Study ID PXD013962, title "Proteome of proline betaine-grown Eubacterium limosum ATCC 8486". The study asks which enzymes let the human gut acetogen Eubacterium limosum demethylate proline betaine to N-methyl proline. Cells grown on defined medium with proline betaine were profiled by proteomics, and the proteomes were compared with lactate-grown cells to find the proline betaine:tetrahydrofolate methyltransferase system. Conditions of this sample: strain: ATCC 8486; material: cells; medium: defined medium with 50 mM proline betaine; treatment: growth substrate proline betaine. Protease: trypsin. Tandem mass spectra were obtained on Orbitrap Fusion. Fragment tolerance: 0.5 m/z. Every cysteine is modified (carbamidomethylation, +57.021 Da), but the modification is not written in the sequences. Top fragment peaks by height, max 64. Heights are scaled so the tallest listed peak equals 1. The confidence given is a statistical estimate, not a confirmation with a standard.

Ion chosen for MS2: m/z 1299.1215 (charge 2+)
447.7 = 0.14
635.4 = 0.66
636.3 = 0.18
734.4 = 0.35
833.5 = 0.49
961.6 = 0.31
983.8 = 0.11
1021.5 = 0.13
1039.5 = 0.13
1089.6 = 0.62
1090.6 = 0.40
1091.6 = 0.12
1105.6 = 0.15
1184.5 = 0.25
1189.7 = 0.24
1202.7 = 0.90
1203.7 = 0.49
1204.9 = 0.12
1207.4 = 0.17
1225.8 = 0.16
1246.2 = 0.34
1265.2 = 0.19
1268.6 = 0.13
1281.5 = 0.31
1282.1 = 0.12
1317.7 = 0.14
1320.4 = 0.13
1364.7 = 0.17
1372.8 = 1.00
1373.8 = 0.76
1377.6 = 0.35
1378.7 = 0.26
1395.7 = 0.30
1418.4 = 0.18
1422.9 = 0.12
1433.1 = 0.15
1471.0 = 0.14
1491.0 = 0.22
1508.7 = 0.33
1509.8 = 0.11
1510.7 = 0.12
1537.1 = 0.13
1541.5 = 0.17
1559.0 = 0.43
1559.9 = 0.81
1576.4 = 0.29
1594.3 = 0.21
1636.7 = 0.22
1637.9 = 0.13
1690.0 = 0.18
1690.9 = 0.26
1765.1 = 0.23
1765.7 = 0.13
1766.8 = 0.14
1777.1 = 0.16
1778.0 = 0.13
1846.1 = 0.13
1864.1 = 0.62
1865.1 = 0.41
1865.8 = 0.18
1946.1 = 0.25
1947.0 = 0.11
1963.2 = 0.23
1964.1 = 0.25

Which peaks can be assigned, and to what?
y7	635.4
y9	833.5
y10	961.6
y11	1089.6
y12	1202.7
y14	1372.8
y15	1559.0
y16	1690.0
y18	1864.1
b10	1039.5
b13	1395.7
b14	1508.7
b15	1636.7
b18	1963.2
b10-H2O	1021.5
b11-H2O	1207.4
b13-H2O	1377.6
b7 or y8	734.4
y7 13C	636.3
y11 13C	1090.6
y12 13C	1203.7
y14 13C	1373.8
b13-H2O 13C	1378.7
b14 13C	1509.8
b15 13C	1637.9
y18 13C	1865.1
b18 13C	1964.1

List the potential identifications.
VMSEDTASSMWGILQQVVTSGTGGR (prob. 0.99)

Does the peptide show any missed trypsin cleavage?
There are none.

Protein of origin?
Penicillin-binding protein 1A (PTZ04_04580, A0ABT5UKU9), residues 561 to 585; the same sequence is also encoded elsewhere (other genes: 2).

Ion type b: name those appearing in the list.
b10, b13, b14, b15 and b18.

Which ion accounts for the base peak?
The peak at m/z 1372.8 is the ion y14, which here means the last 14 residues (GILQQVVTSGTGGR), charge 1+.